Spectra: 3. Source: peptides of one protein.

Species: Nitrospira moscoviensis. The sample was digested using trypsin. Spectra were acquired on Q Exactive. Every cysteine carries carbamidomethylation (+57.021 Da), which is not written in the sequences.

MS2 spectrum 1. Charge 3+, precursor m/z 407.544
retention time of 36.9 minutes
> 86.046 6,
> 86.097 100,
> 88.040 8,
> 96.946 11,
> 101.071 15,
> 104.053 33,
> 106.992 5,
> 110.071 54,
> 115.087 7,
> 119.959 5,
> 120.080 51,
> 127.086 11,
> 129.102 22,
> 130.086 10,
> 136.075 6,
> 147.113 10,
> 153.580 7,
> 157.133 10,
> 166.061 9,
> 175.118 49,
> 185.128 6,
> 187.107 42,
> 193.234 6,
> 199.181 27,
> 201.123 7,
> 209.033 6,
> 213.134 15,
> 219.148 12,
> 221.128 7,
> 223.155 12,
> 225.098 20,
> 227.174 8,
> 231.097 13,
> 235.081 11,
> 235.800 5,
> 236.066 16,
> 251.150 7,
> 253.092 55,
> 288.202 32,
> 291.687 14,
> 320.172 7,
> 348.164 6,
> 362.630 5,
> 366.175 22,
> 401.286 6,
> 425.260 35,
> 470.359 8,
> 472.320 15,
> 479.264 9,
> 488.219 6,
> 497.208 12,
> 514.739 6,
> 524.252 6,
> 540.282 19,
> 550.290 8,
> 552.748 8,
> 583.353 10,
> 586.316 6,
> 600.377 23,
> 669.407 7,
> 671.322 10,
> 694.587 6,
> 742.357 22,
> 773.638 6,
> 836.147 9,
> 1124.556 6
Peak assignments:
86.10  immonium L/I
253.09  b2
110.07  immonium H
175.12  y1
425.26  y3
104.05  immonium M
288.20  y2
199.18  LL-CO internal
366.18  b3
742.36  y6
225.10  a2
540.28  y4
213.13  y3++
223.16  HL-CO internal
235.08  b2-H2O
671.32  y5
157.13  LA-CO internal
479.26  b4
227.17  LL internal
88.04  a1
550.29  b5
251.15  HL internal
185.13  LA internal
348.16  b3-H2O
Call: DHLLAMDHLR
Match probability: 0.99

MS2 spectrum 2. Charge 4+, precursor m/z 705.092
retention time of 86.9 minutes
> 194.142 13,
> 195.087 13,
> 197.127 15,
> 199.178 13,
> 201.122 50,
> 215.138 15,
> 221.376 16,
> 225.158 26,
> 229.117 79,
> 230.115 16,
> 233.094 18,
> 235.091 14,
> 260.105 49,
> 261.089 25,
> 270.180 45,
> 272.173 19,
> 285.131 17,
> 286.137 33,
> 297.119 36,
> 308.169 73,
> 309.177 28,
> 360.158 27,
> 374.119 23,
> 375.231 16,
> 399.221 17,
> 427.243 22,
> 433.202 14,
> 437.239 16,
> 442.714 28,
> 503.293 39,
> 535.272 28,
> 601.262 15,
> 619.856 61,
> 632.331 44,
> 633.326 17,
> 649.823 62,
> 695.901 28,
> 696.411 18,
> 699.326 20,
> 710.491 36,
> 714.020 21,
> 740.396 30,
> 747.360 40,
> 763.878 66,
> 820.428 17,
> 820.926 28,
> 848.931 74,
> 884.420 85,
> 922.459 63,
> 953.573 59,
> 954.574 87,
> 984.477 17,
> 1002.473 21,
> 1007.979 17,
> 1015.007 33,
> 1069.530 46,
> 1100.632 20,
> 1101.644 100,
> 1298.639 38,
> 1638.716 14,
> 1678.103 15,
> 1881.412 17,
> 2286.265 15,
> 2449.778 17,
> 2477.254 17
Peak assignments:
884.42  y8
848.93  y16++
763.88  y14++
922.46  y17++
649.82  y12++
1069.53  y10
270.18  b3
632.33  y6
747.36  y7
503.29  y5
1298.64  y12
1015.01  y19++
286.14  GLD internal
442.71  y8++
535.27  y10++
820.93  y15++ iso1
360.16  VEM internal
399.22  b4
820.43  y15++
375.23  y3
Call: GLVEMMQGQFGLDITQGKHDEGASLR
Match probability: 0.99

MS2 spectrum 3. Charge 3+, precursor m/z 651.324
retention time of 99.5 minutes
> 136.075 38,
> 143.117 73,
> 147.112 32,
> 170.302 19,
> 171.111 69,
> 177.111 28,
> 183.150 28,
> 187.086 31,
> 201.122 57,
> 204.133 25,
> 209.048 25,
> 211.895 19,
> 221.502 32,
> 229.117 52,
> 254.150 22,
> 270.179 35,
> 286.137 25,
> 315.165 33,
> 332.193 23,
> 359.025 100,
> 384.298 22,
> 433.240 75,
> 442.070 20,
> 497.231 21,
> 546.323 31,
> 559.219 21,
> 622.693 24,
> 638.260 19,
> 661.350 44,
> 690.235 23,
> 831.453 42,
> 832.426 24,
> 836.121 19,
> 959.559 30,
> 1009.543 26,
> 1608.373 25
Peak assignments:
433.24  y4
143.12  a2
171.11  b2
661.35  y6
831.45  y8
270.18  b3
315.17  y3-NH3
147.11  y1
546.32  y5
204.13  y2
286.14  GLD internal
332.19  y3
Call: GLVEMMQGQFGLDITQGK
Match probability: 0.99

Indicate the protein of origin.
Protein translocase subunit SecA (secA, A0A0K2G7Q5).

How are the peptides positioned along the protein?
GLVEMMQGQFGLDITQGK (714-731), GLVEMMQGQFGLDITQGKHDEGASLR (714-739), DHLLAMDHLR (788-797).

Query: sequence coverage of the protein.
covered=36; length=907 residues; coverage=4%